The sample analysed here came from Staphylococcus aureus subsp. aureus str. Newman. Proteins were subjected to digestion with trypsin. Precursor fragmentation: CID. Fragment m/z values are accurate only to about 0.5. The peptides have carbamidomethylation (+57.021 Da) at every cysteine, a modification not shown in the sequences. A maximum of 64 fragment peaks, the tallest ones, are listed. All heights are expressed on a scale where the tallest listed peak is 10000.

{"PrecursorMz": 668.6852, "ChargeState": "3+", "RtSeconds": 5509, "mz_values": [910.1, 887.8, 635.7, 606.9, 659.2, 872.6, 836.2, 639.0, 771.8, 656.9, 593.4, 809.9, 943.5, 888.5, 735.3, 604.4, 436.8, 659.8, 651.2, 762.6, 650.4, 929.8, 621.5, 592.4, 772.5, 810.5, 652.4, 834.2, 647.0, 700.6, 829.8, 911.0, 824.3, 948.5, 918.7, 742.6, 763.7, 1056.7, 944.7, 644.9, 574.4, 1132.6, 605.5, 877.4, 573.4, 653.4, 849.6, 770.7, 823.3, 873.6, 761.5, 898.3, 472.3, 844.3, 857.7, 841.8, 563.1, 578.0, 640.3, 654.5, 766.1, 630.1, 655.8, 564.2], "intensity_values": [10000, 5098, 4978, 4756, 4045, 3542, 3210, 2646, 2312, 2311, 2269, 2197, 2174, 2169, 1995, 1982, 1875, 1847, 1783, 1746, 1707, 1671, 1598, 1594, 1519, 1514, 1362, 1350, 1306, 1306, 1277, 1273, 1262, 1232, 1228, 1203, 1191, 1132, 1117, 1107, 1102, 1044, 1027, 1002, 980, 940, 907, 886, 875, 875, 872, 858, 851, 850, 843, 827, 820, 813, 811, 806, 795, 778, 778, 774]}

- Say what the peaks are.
  m/z 604.4: y6
m/z 735.3: y7 +M
m/z 872.6: y8 +H
m/z 943.5: y9 +A
m/z 472.3: y9++
m/z 1056.7: y10 +I
m/z 836.2: y15++
m/z 606.9: y16+++ +F
m/z 877.4: b7
m/z 948.5: b8 +A
m/z 1132.6: b10 +IA
m/z 929.8: b17++
m/z 635.7: b11++ or y17+++
m/z 605.5: y6 M+1
m/z 873.6: y8 M+1
m/z 944.7: y9 M+1

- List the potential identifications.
  VSFKDNWAIAHMTGVLSK
Assignment confidence: 99%
Next best: none